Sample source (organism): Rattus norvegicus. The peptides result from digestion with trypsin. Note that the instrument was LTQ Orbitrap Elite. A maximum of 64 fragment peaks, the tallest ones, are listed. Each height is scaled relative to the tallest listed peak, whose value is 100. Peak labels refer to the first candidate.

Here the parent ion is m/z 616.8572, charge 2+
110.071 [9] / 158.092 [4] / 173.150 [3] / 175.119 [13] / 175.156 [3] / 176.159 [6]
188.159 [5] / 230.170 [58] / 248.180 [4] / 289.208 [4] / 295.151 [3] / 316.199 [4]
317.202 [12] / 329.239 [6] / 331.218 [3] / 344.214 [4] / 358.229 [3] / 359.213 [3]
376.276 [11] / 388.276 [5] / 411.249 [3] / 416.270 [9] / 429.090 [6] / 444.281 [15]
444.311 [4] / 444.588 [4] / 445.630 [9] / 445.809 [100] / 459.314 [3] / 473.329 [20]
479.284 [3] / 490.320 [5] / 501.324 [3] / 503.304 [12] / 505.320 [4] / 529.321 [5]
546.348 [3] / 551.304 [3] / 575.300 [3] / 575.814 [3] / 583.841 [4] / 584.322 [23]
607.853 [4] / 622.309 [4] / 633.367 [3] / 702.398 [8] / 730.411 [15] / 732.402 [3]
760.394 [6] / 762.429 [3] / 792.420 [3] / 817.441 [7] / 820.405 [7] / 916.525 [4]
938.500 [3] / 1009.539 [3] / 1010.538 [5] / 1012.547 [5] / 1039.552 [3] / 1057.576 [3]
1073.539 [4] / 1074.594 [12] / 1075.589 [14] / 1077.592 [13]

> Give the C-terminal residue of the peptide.
K (lysine).

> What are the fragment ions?
230.17 (whole tag), 289.21 (a1), 317.20 (b1), 376.28 (y1), 388.28 (a2), 416.27 (b2), 473.33 (y2), 503.30 (b3), 607.85 (precursor-H2O^2+), 633.37 (y3), 730.41 (y4), 760.39 (b5), 817.44 (y5)

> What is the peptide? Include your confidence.
(+229.16)-SVSPC(+57.02)PK(+229.16), 0.99

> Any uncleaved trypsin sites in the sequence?
It has none.

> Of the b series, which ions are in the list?
b1, b2, b3 and b5.